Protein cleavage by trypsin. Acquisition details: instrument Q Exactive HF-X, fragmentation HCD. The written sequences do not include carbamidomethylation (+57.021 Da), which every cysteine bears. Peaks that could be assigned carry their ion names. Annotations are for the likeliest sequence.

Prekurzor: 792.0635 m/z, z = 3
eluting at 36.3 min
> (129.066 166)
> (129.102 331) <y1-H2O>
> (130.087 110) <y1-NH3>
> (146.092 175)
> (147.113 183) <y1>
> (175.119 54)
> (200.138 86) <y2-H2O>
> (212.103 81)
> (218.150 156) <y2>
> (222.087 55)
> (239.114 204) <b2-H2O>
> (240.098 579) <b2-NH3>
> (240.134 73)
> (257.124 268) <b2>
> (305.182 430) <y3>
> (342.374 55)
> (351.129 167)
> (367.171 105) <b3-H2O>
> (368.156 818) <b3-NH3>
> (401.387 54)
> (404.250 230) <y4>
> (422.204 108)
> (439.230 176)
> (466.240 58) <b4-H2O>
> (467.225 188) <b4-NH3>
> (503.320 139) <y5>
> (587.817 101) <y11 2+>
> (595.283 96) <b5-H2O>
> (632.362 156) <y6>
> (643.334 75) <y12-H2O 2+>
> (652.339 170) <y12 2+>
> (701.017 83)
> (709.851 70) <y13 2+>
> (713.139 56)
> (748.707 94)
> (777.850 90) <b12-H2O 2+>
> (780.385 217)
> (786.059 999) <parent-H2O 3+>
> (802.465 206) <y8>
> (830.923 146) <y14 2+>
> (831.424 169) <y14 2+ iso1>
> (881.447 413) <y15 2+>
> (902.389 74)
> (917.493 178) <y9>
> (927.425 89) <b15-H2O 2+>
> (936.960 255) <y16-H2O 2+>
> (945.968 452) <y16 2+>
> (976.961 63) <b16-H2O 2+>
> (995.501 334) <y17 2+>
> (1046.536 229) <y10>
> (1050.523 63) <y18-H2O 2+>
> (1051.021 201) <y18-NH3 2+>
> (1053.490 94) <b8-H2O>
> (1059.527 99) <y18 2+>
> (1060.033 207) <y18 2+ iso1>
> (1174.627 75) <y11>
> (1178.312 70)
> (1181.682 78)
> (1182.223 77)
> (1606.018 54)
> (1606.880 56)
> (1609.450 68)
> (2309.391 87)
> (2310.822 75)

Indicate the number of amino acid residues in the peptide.
Peptide length = 20 residues.

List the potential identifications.
1. QQQVETK(gg)DEKEDGIEVVSAK - 99%

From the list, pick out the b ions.
b2.